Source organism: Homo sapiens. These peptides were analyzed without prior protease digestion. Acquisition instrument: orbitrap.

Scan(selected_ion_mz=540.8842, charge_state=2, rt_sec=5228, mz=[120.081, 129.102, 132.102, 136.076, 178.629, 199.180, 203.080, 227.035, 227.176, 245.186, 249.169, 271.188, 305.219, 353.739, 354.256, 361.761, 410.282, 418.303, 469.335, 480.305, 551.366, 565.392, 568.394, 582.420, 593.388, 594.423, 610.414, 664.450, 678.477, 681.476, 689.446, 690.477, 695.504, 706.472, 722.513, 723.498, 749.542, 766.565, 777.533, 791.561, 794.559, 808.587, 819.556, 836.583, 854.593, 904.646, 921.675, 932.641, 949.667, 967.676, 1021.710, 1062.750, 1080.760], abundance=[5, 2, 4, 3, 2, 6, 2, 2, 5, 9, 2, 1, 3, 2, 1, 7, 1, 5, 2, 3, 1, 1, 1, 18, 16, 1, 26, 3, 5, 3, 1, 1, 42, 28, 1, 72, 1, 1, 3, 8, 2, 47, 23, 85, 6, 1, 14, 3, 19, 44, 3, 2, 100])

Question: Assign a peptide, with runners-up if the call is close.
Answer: RRALLLLLL 85% / ALRRLLLLL 10%

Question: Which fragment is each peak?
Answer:
* 132.102 = y1
* 227.176 = y2-18
* 245.186 = y2
* 249.169 = b4(2+)
* 353.739 = b6-17(2+)
* 410.282 = b7-17(2+)
* 480.305 = b4-17
* 582.420 = a5
* 593.388 = b5-17
* 610.414 = b5
* 695.504 = a6
* 706.472 = b6-17
* 723.498 = b6
* 808.587 = a7
* 819.556 = b7-17
* 836.583 = b7
* 921.675 = a8
* 932.641 = b8-17
* 949.667 = b8
* 1080.760 = p

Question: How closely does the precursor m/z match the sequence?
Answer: The calculated m/z comes out at 540.8844, for an error of -0.4 ppm.

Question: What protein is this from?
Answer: Lysosomal Pro-X carboxypeptidase (PRCP, P42785), residues 3 to 11.